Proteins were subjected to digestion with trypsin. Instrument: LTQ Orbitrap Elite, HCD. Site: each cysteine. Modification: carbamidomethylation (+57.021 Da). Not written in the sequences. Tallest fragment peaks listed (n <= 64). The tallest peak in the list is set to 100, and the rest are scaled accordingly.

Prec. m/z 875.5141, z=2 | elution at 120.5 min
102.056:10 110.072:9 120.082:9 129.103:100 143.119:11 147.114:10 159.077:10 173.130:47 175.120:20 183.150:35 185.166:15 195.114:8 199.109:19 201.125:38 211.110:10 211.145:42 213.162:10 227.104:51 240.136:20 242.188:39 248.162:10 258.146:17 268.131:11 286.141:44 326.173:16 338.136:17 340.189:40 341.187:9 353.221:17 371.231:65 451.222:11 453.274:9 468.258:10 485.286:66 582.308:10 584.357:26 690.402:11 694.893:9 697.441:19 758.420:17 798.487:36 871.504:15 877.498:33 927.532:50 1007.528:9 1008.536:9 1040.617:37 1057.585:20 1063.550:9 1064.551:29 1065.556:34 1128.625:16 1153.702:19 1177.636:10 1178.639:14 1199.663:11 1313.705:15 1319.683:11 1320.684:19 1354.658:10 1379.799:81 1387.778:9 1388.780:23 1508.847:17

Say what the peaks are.
ion	m/z
y1+ +R	175.12
y4+ +PNV	485.29
y5+ +V	584.36
y6+ +L	697.44
y7+ +T	798.49
y8+ +E	927.53
y9+ +L	1040.62
y10+ +L	1153.70
y12+ +PE	1379.80
y12++	690.40
y13+ +E	1508.85
b2+ +LK	242.19
b3+ +E	371.23
y4-NH3+	468.26
b3-H2O+	353.22
PELL internal	453.27
immonium E	102.06

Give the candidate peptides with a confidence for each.
LKEPELLETLVPNVR (0.99)
Probably co-isolated: IPEVNAAWLGEQGVIR, 2+, precursor 876.48. Ions: b2+ 211.15, b3+ 340.19, y7+ 758.42, y8+ 871.50, y9+ 1057.59, y10+ 1128.63, y11+ 1199.66, y12+ 1313.71